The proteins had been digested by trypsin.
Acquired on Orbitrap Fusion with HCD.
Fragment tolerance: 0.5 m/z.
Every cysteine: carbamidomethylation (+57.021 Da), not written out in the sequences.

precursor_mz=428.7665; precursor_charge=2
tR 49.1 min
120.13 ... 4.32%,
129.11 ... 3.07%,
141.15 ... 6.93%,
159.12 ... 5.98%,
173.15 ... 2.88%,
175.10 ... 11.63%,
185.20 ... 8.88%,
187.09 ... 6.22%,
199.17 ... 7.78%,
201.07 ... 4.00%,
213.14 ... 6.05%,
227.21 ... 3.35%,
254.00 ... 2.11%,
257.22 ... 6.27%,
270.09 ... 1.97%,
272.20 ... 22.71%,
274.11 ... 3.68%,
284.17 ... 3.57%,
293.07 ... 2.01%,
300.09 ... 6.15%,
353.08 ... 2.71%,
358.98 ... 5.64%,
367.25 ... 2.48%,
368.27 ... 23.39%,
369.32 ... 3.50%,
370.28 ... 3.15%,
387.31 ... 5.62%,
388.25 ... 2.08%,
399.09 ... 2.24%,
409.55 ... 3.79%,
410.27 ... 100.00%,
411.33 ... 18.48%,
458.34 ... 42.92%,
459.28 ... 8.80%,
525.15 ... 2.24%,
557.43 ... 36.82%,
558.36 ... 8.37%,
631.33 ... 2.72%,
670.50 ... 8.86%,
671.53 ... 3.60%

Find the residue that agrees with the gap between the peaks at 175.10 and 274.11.
Delta = 99.01; match: valine (V) (residue mass 99.07).

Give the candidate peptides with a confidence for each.
ADIVAIVR
Reliability: firm, 99%
Could also be: -

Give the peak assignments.
458.34 y4, 557.43 y5, 272.20 a3, 175.10 y1, 670.50 y6, 459.28 y4 M+1, 558.36 y5 M+1, 257.22 y2-NH3, 187.09 b2, 300.09 b3, 159.12 a2, 387.31 y3, 274.11 y2, 671.53 y6 M+1, 388.25 y3 M+1

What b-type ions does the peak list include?
b2 and b3.

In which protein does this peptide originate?
ATP-binding cassette domain-containing protein (KEC54_10460, A0AAX3WM80), residues 172 to 179 (other genes whose proteins hold it: 2).